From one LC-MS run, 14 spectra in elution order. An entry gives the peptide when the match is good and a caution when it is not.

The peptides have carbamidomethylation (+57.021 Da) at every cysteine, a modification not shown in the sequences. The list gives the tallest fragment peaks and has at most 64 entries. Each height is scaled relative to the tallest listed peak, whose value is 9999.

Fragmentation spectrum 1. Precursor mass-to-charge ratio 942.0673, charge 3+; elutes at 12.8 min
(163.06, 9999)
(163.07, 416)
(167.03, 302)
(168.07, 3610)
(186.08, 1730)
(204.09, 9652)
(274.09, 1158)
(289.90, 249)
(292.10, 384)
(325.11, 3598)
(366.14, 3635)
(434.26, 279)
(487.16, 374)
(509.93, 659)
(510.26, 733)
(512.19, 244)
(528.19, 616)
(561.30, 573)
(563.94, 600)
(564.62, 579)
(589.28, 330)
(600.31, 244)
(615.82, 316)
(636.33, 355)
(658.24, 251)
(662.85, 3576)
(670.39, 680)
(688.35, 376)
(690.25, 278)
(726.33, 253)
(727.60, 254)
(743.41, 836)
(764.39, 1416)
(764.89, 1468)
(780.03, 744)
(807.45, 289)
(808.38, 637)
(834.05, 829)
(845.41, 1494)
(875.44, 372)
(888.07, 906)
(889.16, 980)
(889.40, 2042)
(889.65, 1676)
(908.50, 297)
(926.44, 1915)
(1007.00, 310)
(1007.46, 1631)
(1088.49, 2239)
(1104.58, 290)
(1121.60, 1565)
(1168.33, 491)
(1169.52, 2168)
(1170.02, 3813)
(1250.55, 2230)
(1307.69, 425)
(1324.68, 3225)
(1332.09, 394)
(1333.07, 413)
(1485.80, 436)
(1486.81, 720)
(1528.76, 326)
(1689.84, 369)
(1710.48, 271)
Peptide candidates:
1) NVTHHVSVTK carrying about 1703 Da of N-glycan of unsettled composition [probable, 90%]
Marked peaks: 204.09: oxonium HexNAc, 366.14: oxonium HexHexNAc, 168.07: oxonium HexNAc-2H2O, 662.85: Y1^2+, 1324.68: Y1, 926.44: Y4^2+, 186.08: oxonium HexNAc-H2O, 1007.46: Y5^2+, 1121.60: Y0, 845.41: Y3^2+, 764.89: Y2^2+ M+1, 764.39: Y2^2+, 510.26: Y2^3+ M+1, 670.39: y6, 509.93: Y2^3+, 528.19: oxonium Hex2HexNAc, 563.94: Y3^3+, 561.30: Y0^2+, 688.35: b6, 1689.84: Y3, 589.28: b5, 908.50: y8, 807.45: y7, 434.26: y4

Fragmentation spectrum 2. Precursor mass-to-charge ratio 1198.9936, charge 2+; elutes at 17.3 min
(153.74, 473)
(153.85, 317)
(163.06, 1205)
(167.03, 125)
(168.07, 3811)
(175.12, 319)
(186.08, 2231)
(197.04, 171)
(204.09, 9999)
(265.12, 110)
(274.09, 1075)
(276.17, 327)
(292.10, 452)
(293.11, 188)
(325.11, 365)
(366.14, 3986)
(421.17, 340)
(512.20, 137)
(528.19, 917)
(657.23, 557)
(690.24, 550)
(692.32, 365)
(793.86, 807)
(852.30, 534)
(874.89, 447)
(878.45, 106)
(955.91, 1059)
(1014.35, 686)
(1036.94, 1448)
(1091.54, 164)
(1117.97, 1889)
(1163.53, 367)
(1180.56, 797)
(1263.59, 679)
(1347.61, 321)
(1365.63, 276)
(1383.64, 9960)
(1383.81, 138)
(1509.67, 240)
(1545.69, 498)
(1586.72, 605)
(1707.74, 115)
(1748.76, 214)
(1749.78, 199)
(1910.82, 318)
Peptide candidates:
1) YEQLQNETR, glycosylated (about 1216 Da of glycan, composition uncertain) [probable, 90%]
Marked peaks: 204.09: oxonium HexNAc, 1383.64: Y1, 366.14: oxonium HexHexNAc, 168.07: oxonium HexNAc-2H2O, 186.08: oxonium HexNAc-H2O, 1036.94: Y5^2+, 955.91: Y4^2+, 528.19: oxonium Hex2HexNAc, 793.86: Y2^2+, 1180.56: Y0, 1586.72: Y2, 874.89: Y3^2+, 692.32: Y1^2+, 421.17: b3, 276.17: y2, 175.12: y1, 1910.82: Y4, 1748.76: Y3, 293.11: b2, 265.12: a2

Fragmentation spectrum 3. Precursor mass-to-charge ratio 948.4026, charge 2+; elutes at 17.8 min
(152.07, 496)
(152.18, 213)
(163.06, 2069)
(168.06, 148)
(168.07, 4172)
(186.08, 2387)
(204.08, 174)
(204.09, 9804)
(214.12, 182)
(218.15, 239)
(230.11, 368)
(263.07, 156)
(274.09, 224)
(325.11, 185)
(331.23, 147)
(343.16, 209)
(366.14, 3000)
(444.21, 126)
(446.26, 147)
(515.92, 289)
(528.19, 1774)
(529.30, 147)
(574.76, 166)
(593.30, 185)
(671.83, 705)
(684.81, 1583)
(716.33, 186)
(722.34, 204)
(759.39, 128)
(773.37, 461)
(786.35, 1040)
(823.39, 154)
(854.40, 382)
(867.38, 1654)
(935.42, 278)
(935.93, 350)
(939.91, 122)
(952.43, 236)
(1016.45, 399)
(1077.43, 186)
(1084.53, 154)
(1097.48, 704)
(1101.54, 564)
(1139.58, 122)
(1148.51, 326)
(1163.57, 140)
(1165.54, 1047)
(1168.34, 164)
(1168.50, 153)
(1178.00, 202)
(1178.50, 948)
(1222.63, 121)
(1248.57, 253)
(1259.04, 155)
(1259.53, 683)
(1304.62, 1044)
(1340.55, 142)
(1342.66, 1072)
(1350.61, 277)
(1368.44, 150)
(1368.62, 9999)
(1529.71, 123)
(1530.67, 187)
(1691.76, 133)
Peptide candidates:
1) VN[+730.2644]ETEM[+15.9949]DIAK [probable, 90%]
Calculated monoisotopic mass: 1894.7976 Da
Share of listed intensity explained: 72%
Marked peaks: 1368.62: Y1, 204.09: oxonium HexNAc, 168.07: oxonium HexNAc-2H2O, 366.14: oxonium HexHexNAc, 186.08: oxonium HexNAc-H2O, 528.19: oxonium Hex2HexNAc, 867.38: Y3^2+, 684.81: Y1^2+, 1165.54: Y0, 786.35: Y2^2+, 218.15: y2, 952.43: y8, 343.16: b3, 722.34: y6, 593.30: y5, 214.12: b2, 263.07: int M[+15.9949]D, 823.39: y7, 446.26: y4, 331.23: y3, 529.30: y5-CH4SO, 759.39: y7-CH4SO, 444.21: b4

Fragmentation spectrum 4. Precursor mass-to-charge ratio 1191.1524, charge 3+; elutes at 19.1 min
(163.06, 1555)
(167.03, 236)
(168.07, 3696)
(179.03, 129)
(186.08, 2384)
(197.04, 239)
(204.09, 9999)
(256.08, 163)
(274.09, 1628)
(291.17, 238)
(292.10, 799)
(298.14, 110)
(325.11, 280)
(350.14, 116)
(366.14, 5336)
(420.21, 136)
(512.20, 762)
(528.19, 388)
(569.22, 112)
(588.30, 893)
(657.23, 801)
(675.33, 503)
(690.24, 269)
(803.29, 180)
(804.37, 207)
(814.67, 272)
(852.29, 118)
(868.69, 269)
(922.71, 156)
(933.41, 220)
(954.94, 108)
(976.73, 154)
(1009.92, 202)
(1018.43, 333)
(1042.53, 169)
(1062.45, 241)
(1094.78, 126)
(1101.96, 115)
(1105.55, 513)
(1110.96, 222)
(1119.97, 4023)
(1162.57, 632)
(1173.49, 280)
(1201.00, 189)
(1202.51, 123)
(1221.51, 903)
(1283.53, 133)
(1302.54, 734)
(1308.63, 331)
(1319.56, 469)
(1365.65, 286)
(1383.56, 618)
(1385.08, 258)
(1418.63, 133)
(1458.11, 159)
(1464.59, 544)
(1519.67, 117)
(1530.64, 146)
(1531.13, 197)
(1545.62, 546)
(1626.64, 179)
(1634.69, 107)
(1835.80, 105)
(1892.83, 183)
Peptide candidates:
1) ENGTDTVQEEEESPAEGSK, glycosylated (about 1534 Da of glycan, composition uncertain), taking the precursor as the M+2 isotope peak [probable, 90%]
Marked peaks: 204.09: oxonium HexNAc, 366.14: oxonium HexHexNAc, 1119.97: Y1^2+, 168.07: oxonium HexNAc-2H2O, 186.08: oxonium HexNAc-H2O, 1221.51: Y2^2+, 588.30: y6, 512.20: oxonium HexHexNAcFuc, 1302.54: y12-NH3, 1383.56: Y4^2+, 1545.62: b14, 1464.59: Y5^2+, 675.33: y7, 1319.56: y12, 528.19: oxonium Hex2HexNAc, 1018.43: Y0^2+, 1173.49: y11-H2O, 814.67: Y2^3+, 868.69: Y3^3+, 1062.45: y10, 291.17: y3, 933.41: y9, 804.37: y8, 922.71: Y4^3+, 976.73: Y5^3+, 420.21: y4, 1418.63: y13, 1519.67: y14, 298.14: int PAE, 1634.69: y15

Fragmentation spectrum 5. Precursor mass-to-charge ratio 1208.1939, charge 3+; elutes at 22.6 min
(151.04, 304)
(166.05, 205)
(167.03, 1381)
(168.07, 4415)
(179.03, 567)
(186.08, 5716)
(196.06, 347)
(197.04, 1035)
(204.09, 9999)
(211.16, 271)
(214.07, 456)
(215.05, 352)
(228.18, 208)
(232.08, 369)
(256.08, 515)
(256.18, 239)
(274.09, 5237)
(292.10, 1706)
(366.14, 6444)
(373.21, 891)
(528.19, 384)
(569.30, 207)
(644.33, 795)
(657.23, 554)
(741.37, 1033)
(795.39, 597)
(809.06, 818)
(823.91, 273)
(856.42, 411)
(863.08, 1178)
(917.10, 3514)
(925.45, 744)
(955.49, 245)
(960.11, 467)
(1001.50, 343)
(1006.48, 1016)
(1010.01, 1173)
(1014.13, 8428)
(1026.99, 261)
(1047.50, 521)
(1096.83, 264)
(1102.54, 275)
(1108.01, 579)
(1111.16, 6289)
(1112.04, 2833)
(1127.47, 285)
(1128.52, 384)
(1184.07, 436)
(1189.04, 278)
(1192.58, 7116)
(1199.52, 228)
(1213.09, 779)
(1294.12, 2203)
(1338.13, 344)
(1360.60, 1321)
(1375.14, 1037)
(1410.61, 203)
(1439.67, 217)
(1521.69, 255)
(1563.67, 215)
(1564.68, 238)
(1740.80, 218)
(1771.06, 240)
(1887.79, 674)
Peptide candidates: none found

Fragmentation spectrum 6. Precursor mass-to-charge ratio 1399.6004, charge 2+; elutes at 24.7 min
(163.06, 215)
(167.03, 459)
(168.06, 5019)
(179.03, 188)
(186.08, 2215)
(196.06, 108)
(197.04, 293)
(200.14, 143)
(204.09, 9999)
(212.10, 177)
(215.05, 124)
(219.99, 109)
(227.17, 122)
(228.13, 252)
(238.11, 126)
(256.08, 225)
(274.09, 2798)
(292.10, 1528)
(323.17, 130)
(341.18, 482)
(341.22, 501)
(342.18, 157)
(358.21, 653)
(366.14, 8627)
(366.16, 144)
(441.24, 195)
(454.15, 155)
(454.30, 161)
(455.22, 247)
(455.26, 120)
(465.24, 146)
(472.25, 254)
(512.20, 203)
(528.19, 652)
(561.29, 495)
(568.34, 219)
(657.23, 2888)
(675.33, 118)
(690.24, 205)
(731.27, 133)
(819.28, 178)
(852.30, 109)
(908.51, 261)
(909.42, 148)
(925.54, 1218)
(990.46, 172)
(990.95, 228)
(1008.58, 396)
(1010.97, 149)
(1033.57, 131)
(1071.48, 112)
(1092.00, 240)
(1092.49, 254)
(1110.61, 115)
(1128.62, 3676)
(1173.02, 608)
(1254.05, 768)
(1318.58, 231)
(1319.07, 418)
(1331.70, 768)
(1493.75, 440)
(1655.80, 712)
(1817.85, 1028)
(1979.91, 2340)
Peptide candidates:
1) LLNINPNK carrying about 1873 Da of N-glycan of unsettled composition [probable, 90%]
Marked peaks: 204.09: oxonium HexNAc, 366.14: oxonium HexHexNAc, 168.06: oxonium HexNAc-2H2O, 1128.62: Y1, 657.23: oxonium HexHexNAcNeuAc, 274.09: oxonium NeuAc-H2O, 186.08: oxonium HexNAc-H2O, 292.10: oxonium NeuAc, 925.54: Y0, 1817.85: Y5, 1331.70: Y2, 1655.80: Y4, 358.21: y3, 528.19: oxonium Hex2HexNAc, 341.22: b3, 341.18: y3-NH3, 1493.75: Y3, 472.25: y4, 228.13: int LN, 455.22: y4-NH3, 568.34: b5, 212.10: int NP, 454.30: b4, 342.18: int NIN, 200.14: int LN-CO, 227.17: b2, 455.26: int LNIN

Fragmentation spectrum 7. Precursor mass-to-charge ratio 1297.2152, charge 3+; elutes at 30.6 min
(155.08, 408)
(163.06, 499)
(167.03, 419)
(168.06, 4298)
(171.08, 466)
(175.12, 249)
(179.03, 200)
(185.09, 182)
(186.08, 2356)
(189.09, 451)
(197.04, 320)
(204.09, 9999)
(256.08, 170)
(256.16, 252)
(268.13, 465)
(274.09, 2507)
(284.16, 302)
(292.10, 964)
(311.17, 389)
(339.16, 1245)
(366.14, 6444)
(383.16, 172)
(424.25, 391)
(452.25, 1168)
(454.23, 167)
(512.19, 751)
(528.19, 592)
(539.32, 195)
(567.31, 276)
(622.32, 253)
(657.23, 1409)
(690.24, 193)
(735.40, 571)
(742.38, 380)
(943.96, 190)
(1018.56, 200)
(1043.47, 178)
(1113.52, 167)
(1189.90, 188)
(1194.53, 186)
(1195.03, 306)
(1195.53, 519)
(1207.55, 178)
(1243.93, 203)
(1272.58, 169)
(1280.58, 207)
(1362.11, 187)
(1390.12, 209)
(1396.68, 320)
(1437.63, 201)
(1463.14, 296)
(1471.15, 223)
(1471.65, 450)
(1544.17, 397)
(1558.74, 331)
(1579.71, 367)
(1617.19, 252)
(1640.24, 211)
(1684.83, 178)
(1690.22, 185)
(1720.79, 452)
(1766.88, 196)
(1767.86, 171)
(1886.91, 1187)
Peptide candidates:
1) LANLTQGEDQYYLR plus an N-glycan near 2206 Da; its composition is open [probable, 90%]
Marked peaks: 204.09: oxonium HexNAc, 366.14: oxonium HexHexNAc, 168.06: oxonium HexNAc-2H2O, 274.09: oxonium NeuAc-H2O, 186.08: oxonium HexNAc-H2O, 657.23: oxonium HexHexNAcNeuAc, 1886.91: Y1, 292.10: oxonium NeuAc, 512.19: oxonium HexHexNAcFuc, 528.19: oxonium Hex2HexNAc, 742.38: y5, 175.12: y1, 943.96: Y1^2+, 1207.55: Y4^2+, 1043.47: y8, 1272.58: y10

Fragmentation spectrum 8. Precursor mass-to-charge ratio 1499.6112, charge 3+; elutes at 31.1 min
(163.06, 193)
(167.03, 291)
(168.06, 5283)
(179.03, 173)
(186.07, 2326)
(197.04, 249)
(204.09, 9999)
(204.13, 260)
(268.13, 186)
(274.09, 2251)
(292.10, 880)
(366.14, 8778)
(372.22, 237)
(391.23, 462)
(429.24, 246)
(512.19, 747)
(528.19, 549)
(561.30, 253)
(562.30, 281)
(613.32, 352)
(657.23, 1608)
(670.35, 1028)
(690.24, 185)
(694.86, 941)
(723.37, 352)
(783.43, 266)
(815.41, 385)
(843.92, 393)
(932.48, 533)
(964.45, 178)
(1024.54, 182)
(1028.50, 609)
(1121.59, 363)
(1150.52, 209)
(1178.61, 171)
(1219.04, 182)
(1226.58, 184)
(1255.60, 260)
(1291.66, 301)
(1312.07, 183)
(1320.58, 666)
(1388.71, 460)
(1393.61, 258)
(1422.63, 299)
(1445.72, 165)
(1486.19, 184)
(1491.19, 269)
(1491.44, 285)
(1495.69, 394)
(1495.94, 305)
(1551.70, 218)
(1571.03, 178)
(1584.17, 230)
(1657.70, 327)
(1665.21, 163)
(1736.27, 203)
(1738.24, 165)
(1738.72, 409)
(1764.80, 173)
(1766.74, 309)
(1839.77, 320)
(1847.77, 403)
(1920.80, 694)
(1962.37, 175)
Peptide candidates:
1) QLSCVANQN[+2059.7349]GSQADCELGNPFK [probable, 90%]
Calculated monoisotopic mass: 4495.8147 Da
Share of listed intensity explained: 71%
Marked peaks: 204.09: oxonium HexNAc, 366.14: oxonium HexHexNAc, 168.06: oxonium HexNAc-2H2O, 186.07: oxonium HexNAc-H2O, 274.09: oxonium NeuAc-H2O, 657.23: oxonium HexHexNAcNeuAc, 292.10: oxonium NeuAc, 512.19: oxonium HexHexNAcFuc, 1320.58: Y1^2+, 528.19: oxonium Hex2HexNAc, 391.23: y3, 1422.63: y13, 562.30: y5, 1393.61: Y1+Fuc^2+, 1584.17: Y4^2+, 1150.52: y10, 1219.04: Y0^2+, 964.45: y8, 1665.21: Y5^2+

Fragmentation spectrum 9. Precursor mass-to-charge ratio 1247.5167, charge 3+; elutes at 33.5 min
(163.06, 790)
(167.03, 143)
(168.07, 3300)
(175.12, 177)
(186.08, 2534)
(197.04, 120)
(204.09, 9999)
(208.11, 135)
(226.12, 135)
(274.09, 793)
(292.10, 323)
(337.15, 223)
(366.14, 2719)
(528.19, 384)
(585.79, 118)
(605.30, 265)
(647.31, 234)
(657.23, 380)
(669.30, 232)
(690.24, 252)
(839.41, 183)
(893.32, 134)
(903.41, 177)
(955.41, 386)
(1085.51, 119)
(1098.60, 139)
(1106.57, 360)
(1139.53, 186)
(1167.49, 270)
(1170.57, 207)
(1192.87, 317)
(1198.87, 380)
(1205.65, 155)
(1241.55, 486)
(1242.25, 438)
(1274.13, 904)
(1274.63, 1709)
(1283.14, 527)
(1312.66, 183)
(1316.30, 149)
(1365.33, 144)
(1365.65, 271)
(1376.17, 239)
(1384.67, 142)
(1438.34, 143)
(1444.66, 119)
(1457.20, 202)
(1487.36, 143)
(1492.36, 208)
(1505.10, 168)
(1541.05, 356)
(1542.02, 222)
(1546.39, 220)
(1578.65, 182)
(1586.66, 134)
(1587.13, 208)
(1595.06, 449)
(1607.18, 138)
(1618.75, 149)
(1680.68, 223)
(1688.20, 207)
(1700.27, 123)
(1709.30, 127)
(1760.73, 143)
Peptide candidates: none found

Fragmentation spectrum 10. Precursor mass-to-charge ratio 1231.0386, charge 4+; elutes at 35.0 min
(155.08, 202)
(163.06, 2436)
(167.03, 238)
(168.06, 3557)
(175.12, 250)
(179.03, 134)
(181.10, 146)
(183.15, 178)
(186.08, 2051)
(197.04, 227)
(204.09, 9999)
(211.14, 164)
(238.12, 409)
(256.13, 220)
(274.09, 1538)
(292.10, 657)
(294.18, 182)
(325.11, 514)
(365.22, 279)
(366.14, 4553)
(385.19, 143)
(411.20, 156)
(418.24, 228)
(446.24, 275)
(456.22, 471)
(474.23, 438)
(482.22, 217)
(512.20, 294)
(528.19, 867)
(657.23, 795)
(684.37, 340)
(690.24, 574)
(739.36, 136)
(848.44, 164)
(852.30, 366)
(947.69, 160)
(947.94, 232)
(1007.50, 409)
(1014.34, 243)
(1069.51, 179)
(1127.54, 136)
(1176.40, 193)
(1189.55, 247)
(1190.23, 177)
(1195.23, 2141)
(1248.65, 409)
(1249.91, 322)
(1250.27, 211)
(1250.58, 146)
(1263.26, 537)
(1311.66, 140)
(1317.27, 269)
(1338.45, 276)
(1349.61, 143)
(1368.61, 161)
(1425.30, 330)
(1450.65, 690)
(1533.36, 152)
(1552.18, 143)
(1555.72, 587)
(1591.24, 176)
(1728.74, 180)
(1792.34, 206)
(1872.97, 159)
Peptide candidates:
1) GPTFAPLPPVAPLHCAQTPYGCCQDNITAAR with an N-glycan of about 1541 Da, composition not settled [probable, 90%]
Marked peaks: 204.09: oxonium HexNAc, 366.14: oxonium HexHexNAc, 168.06: oxonium HexNAc-2H2O, 1195.23: Y1^3+, 186.08: oxonium HexNAc-H2O, 528.19: oxonium Hex2HexNAc, 456.22: b5-H2O, 474.23: b5, 238.12: b3-H2O, 684.37: b7, 365.22: int PPVA, 446.24: a5, 175.12: y1, 418.24: y4, 256.13: b3, 1792.34: Y1^2+, 155.08: b2, 294.18: int PPV, 183.15: int PL-CO, 211.14: int PL, 1368.61: b25^2+, 385.19: b4-H2O, 1127.54: Y0^3+

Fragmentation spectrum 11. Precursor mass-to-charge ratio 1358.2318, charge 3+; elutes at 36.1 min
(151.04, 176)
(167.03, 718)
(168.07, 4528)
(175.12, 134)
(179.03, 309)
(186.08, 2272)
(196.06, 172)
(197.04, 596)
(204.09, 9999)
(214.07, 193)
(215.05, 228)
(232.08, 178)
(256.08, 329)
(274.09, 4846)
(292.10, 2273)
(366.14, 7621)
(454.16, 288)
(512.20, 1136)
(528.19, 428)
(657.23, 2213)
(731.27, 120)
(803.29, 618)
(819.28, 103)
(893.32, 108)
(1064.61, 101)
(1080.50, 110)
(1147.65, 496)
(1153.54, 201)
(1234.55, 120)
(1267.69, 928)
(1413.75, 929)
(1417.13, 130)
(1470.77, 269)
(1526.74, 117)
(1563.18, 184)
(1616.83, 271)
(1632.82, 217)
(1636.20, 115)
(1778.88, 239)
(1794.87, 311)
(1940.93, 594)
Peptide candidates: no reliable match

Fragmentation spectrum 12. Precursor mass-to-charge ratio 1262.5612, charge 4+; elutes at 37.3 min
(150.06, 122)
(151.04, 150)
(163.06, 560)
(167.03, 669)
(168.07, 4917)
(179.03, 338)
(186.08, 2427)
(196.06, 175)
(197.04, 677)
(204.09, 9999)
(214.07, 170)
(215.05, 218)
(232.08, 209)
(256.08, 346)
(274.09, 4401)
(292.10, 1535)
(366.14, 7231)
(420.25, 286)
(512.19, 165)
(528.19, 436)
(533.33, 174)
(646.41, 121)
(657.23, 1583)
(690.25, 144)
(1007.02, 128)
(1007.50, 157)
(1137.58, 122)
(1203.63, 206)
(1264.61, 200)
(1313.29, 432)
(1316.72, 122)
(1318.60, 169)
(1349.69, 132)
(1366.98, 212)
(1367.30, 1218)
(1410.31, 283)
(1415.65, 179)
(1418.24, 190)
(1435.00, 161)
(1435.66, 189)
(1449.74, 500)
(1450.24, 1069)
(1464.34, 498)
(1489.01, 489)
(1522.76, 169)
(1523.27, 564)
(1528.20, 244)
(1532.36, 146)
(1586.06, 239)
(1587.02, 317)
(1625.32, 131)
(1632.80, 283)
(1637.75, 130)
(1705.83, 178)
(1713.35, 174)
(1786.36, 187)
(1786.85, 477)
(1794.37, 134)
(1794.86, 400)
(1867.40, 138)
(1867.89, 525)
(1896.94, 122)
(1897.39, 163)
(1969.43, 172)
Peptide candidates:
1) M[+15.9949]VSHHN[+2350.8304]LTTGATLINEQWLLTTAK selected as M+1 [probable, 90%]
Calculated monoisotopic mass: 5045.2103 Da
Share of listed intensity explained: 75%
Marked peaks: 204.09: oxonium HexNAc, 366.14: oxonium HexHexNAc, 168.07: oxonium HexNAc-2H2O, 274.09: oxonium NeuAc-H2O, 186.08: oxonium HexNAc-H2O, 657.23: oxonium HexHexNAcNeuAc, 292.10: oxonium NeuAc, 1450.24: Y1^2+ M+1, 1523.27: Y1+Fuc^2+ M+1, 1449.74: Y1^2+, 528.19: oxonium Hex2HexNAc, 1794.86: Y5^2+ M+1, 420.25: y4, 1203.63: y10, 533.33: y5, 1522.76: Y1+Fuc^2+, 512.19: oxonium HexHexNAcFuc, 1794.37: Y5^2+, 1316.72: y11, 646.41: y6

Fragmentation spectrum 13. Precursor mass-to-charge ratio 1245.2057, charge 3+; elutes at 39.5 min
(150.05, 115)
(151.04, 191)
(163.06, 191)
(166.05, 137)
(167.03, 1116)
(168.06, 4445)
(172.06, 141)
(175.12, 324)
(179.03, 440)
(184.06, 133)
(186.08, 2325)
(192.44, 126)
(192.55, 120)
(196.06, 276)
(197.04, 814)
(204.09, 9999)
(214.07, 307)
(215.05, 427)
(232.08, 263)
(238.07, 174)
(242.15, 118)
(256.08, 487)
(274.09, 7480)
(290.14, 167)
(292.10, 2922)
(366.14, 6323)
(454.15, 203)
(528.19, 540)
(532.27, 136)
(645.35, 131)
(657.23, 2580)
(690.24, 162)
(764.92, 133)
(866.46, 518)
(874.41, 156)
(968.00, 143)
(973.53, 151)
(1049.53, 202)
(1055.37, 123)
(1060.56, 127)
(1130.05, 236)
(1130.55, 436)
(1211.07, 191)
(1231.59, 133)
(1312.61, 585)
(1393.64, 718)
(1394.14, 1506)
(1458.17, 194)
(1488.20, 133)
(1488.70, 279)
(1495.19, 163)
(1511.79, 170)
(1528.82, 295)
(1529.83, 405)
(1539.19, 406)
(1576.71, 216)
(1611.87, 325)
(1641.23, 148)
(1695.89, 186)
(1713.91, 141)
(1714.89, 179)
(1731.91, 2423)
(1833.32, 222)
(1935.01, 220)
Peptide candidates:
1) LGALN[+2204.7724]SSLQLLEDR [probable, 90%]
Calculated monoisotopic mass: 3732.5981 Da
Share of listed intensity explained: 77%
Marked peaks: 204.09: oxonium HexNAc, 274.09: oxonium NeuAc-H2O, 366.14: oxonium HexHexNAc, 168.06: oxonium HexNAc-2H2O, 292.10: oxonium NeuAc, 657.23: oxonium HexHexNAcNeuAc, 1731.91: Y1, 186.08: oxonium HexNAc-H2O, 528.19: oxonium Hex2HexNAc, 1130.55: Y4^2+ M+1, 1529.83: Y0 M+1, 175.12: y1, 1528.82: Y0, 1130.05: Y4^2+, 1211.07: Y5^2+, 290.14: y2, 973.53: y8, 968.00: Y2^2+, 532.27: y4, 764.92: Y0^2+, 645.35: y5, 1060.56: y9, 242.15: b3

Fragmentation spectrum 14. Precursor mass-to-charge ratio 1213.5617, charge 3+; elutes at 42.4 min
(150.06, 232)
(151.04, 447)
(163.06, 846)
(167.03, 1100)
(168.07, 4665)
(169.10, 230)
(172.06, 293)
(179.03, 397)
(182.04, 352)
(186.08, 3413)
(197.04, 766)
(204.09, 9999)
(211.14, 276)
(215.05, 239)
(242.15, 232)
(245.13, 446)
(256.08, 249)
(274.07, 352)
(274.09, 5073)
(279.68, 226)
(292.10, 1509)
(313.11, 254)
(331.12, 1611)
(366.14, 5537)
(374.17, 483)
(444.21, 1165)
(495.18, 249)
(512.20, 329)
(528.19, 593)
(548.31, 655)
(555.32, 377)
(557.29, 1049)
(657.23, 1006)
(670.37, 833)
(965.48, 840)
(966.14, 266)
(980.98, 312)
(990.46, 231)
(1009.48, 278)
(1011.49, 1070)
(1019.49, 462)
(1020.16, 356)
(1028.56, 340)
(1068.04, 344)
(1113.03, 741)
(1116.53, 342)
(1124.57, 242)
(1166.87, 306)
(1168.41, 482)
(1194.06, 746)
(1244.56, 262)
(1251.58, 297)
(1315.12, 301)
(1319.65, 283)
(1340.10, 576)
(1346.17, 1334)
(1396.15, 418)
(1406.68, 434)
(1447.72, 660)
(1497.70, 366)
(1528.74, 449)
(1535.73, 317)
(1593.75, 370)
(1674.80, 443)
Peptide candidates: unknown

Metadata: enzyme=trypsin. Fragmented by HCD.